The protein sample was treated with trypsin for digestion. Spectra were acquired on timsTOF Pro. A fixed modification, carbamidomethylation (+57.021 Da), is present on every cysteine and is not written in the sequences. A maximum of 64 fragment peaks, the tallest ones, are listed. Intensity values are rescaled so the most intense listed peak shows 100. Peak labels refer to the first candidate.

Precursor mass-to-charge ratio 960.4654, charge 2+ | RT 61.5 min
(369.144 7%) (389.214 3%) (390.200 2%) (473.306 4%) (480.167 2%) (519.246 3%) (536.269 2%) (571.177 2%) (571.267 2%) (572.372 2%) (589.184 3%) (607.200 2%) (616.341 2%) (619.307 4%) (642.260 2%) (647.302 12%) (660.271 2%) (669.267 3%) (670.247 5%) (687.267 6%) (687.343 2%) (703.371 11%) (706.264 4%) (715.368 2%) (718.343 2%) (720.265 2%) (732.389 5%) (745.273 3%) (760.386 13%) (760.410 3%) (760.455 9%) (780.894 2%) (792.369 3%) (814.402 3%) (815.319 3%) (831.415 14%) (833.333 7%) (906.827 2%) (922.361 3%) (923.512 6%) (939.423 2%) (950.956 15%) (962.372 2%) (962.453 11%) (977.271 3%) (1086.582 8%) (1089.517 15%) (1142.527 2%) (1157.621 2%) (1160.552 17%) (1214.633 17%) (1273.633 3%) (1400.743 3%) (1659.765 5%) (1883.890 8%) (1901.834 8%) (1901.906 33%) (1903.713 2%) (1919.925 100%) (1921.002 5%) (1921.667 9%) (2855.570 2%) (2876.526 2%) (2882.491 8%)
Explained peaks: [(389.214, "y3"), (616.341, "y5"), (703.371, "y6"), (1089.517, "y9"), (1160.552, "y10"), (1273.633, "y11"), (1659.765, "y14"), (390.200, "b3"), (519.246, "b4"), (647.302, "b5"), (760.386, "b6"), (831.415, "b7"), (1142.527, "y10-H2O"), (814.402, "b7-NH3"), (619.307, "a5"), (732.389, "a6"), (1919.925, "p")]
Best match: LFEEQLAQEESNLNQK (very strong, 99%)
Modified residues: none | Chemical formula: C82H130N22O31 | Intensity explained: 47% | Bond coverage: 9 of 15 | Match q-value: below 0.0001 | Order not fixed by the main ion series: L1-F2, Q8-E10, N12-L13, N14-K16
Probable second peptide in the scan: QETCSVGAYYSTVNVIK, 2+, precursor 959.96. Ions: y4 473.306, y5 572.372, y7 760.455, y8 923.512, y9 1086.582, y10 1157.621, y11 1214.633, y13 1400.743